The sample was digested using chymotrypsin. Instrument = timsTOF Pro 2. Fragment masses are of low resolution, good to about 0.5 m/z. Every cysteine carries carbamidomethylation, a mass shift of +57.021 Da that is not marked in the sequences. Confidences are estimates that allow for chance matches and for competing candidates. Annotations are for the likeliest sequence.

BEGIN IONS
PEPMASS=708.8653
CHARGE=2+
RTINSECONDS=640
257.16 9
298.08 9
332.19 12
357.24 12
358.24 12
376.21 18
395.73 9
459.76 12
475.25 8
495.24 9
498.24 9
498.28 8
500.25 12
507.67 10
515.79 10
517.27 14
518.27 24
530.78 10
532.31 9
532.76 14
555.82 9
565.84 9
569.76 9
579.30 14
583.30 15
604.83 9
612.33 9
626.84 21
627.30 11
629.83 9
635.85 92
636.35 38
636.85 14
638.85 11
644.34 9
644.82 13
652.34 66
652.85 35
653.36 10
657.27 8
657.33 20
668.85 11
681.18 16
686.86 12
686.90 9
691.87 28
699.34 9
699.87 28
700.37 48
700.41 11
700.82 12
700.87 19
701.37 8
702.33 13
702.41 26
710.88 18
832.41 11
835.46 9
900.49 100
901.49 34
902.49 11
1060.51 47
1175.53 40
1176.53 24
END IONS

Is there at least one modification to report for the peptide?
No modification to report.

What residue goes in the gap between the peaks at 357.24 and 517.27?
They sit 160.03 apart, and that matches cysteine (C) with carbamidomethylation (residue mass 160.03).

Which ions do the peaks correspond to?
- y3 +TQQ, 376.21
- y6 +GRI, 702.41
- y8 +PT, 900.49
- y9 +C, 1060.51
- y9 2+, 530.78
- y10 +D, 1175.53
- y11 2+ +K, 652.34
- b3 +LKD, 357.24
- b4 +C, 517.27
- b11 2+, 635.85
- y2-H2O, 257.16
- b4-NH3, 500.25
- precursor-H2O 2+, 699.87
- y8 iso1, 901.49
- y10 iso1, 1176.53

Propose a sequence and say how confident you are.
LKDCPTGRITQQ - 0.99